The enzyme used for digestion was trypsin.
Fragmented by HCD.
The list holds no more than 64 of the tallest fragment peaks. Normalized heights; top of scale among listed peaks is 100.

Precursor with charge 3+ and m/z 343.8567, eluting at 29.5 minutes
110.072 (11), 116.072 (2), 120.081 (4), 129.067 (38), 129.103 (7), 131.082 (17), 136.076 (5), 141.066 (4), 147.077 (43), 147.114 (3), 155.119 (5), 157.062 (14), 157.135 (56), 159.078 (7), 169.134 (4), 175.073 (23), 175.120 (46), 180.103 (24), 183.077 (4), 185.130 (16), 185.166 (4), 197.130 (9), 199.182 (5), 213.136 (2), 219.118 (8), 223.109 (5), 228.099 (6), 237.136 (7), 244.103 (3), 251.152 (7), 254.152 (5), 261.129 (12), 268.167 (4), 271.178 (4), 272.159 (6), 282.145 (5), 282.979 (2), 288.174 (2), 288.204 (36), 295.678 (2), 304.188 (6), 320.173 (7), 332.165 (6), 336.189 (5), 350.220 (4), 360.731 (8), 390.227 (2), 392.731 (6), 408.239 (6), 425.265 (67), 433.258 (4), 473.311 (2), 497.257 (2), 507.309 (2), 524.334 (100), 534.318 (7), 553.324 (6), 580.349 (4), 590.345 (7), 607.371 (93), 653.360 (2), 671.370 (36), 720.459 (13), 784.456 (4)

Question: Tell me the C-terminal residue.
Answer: Arginine, R.

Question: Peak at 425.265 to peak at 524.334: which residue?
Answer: The peaks are 99.069 apart, matching valine (V) with residue mass 99.068.

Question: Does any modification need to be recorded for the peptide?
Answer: Yes, it has oxidation on M5.

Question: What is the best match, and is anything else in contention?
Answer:
* SSALM[Oxidation]VHLR (99%)

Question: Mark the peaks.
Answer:
110.072: immonium H
131.082: internal SA-CO
141.066: internal SA-H2O
147.077: a2
157.062: b2-H2O
157.135: internal AL-CO
159.078: internal SA
175.073: b2
175.120: y1
185.130: internal AL
213.136: y3++
228.099: b3-H2O
237.136: internal VH
251.152: internal HL
261.129: internal LM[Oxidation]
271.178: y2-NH3
288.204: y2
304.188: y5-CH4SO++
332.165: internal ALM[Oxidation]
336.189: y5++
350.220: internal VHL
360.731: y6-CH4SO++
392.731: y6++
408.239: y3-NH3
425.265: y3
497.257: internal LM[Oxidation]VH
507.309: y4-NH3
524.334: y4
607.371: y5-CH4SO
671.370: y5
720.459: y6-CH4SO
784.456: y6